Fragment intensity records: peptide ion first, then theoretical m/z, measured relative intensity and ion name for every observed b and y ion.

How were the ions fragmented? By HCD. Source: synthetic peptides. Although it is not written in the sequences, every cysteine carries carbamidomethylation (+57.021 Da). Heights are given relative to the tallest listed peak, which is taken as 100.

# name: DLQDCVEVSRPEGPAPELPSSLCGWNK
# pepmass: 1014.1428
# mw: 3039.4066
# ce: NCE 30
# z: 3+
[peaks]
147.11 : 8 y1
229.12 : 26 b2
261.16 : 11 y2
357.18 : 24 b3
472.20 : 12 b4
524.75 : 17 y9^2+
581.29 : 9 y10^2+
632.23 : 19 b5
664.29 : 11 y5
694.34 : 17 y12^2+
731.30 : 10 b6
860.35 : 14 b7
864.40 : 12 y7
919.94 : 15 y17^2+
997.99 : 16 y18^2+
1041.51 : 52 y19^2+
1048.49 : 100 y9
1091.04 : 28 y20^2+
1155.56 : 55 y21^2+
1161.57 : 18 y10
1202.55 : 18 b10
1205.10 : 22 y22^2+
1285.11 : 31 y23^2+
1299.60 : 15 b11
1342.63 : 43 y24^2+
1387.67 : 36 y12
1653.75 : 18 b15
END

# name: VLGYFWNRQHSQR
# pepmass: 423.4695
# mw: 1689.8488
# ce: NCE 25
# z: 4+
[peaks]
175.12 : 18 y1
213.16 : 13 b2
219.11 : 24 y5^3+
264.14 : 3 y4^2+
303.18 : 2 y2
390.21 : 9 y3
406.22 : 2 y6^2+
420.21 : 30 y9^3+
463.24 : 18 y7^2+
474.57 : 16 y10^3+
493.57 : 82 y11^3+
527.27 : 6 y4
531.27 : 38 y12^3+
556.28 : 61 y8^2+
629.81 : 100 y9^2+
711.34 : 15 y10^2+
739.86 : 39 y11^2+
END

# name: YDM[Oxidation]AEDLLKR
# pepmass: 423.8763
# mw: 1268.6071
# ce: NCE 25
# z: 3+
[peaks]
175.12 : 6 y1
208.65 : 2 y3^2+
265.19 : 12 y4^2+
279.10 : 13 b2
303.21 : 9 y2
322.71 : 6 y5^2+
387.23 : 4 y6^2+
416.30 : 10 y3
422.75 : 27 y7^2+
426.13 : 4 b3
496.27 : 57 y8^2+
497.17 : 2 b4
529.38 : 6 y4
553.78 : 100 y9^2+
626.21 : 1 b5
644.41 : 9 y5
741.24 : 3 b6
773.45 : 8 y6
844.49 : 13 y7
854.32 : 1 b7
END